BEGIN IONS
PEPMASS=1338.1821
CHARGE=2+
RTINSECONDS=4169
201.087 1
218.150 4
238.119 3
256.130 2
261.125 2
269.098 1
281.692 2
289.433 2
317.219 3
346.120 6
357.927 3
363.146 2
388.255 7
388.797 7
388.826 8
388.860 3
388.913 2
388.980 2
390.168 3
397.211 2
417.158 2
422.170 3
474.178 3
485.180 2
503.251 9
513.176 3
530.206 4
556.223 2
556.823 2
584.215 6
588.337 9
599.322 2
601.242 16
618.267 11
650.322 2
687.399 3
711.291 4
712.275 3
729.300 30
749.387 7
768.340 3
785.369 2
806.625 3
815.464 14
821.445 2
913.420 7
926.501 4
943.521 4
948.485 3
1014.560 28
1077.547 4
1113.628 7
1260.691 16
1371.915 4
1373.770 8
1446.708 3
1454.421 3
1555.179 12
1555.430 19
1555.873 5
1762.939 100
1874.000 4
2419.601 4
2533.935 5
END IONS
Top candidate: LAPSAC(cam)NAQPYELFVAQGAVAEAVAK
Certainty: near certain, 99%
Modifications: carbamidomethylation on C6 | Molecular formula: C119H187N31O37S | Error: +2.7 ppm | Explained intensity: 62% | Backbone bonds with an ion: 13 of 25 | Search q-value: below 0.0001 | Order not fixed by the main ion series: L1-A8, P10-E12, G18-A19, A21-E22, A25-K26
Fragment annotation: 201.087 is AE internal; 218.150 is y2; 238.119 is APS-H2O internal; 256.130 is APS internal; 261.125 is PY internal; 317.219 is y3; 346.120 is AC(cam)N internal; 388.255 is y4; 390.168 is PYE internal; 417.158 is AC(cam)NA internal; 474.178 is C(cam)NAQ internal; 503.251 is PYEL internal; 530.206 is PSAC(cam)N internal; 588.337 is y6; 601.242 is PSAC(cam)NA internal; 650.322 is PYELF internal; 687.399 is y7; 749.387 is PYELFV internal; 768.340 is b8-NH3; 785.369 is b8; 815.464 is y9; 913.420 is b9; 926.501 is y10-NH3; 943.521 is y10; 1014.560 is y11; 1113.628 is y12; 1260.691 is y13; 1373.770 is y14; 1762.939 is y17

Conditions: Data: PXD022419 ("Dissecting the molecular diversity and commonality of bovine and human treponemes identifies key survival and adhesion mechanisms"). Proteins were cut into peptides with trypsin. Run on Q Exactive.